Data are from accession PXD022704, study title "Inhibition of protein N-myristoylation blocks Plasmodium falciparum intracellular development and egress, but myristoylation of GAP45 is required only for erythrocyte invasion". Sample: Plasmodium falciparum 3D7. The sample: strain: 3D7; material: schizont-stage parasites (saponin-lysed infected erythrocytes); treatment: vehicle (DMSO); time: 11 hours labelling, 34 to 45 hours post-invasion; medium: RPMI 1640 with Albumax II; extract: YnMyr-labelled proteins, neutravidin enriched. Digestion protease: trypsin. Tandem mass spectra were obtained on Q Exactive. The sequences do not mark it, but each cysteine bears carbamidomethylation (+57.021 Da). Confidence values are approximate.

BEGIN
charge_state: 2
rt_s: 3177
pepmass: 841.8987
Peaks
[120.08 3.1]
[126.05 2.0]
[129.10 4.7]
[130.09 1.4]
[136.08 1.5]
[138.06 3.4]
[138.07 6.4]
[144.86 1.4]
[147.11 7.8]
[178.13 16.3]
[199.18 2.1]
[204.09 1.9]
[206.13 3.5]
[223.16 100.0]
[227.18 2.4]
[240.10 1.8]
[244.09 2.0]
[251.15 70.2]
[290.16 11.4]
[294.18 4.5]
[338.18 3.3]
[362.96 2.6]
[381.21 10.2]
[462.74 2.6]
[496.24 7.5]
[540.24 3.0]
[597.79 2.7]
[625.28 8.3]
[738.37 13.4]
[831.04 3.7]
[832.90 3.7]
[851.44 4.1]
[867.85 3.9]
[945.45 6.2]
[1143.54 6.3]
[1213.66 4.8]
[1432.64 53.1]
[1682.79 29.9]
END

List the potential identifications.
1. HISSDEYIIEDSFK - very strong

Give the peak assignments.
120.08 (immonium F); 129.10 (y1-18); 130.09 (y1-17); 136.08 (immonium Y); 147.11 (y1); 223.16 (a2); 251.15 (b2); 294.18 (y2); 338.18 (b3); 381.21 (y3); 496.24 (y4); 540.24 (b5); 625.28 (y5); 738.37 (y6); 832.90 (parent-18^2); 851.44 (y7); 945.45 (b8); 1143.54 (y9); 1432.64 (y12); 1682.79 (parent)

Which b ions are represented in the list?
b2, b3, b5 and b8.

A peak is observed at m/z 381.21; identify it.
m/z 381.21 is assigned as y3, that is, the last 3 residues (SFK), charge 1+.

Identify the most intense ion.
Peak at m/z 223.16, assigned a2: the first 2 residues (HI), charge 1+, minus CO.